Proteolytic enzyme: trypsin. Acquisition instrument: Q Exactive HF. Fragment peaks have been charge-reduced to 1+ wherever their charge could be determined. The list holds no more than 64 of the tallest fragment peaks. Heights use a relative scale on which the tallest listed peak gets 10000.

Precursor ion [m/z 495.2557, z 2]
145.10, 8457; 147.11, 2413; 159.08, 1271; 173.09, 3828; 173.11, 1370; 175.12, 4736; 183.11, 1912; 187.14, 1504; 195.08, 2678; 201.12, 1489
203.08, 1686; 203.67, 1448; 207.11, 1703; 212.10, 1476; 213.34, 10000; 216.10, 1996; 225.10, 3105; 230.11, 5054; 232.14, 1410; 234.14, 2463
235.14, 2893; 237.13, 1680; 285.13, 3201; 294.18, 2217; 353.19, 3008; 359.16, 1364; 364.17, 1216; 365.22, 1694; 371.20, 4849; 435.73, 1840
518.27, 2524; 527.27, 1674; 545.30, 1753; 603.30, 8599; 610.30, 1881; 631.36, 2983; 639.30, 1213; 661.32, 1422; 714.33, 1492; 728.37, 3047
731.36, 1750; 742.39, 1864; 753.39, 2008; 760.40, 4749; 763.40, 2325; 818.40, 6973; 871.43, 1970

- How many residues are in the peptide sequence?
  It contains 8 residues.

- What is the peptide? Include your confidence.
  TQEIFHSK
Estimated probability: 0.99
Other contenders: none

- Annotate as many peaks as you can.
  147.11 y1, 212.10 b2-H2O, 230.11 b2, 234.14 y2, 353.19 y3-H2O, 359.16 b3, 371.20 y3, 435.73 y7-H2O^2, 518.27 y4, 527.27 EIFH internal, 631.36 y5, 742.39 y6-H2O, 760.40 y6, 871.43 y7-NH3

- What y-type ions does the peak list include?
  y1, y2, y3, y4, y5 and y6.

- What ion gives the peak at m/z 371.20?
  The signal at m/z 371.20 corresponds to y3, namely the last 3 residues (HSK), charge 1+.

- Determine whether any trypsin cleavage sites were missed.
  Count: 0.

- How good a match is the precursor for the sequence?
  By calculation the m/z is 495.2562, which means an error of -1.0 ppm.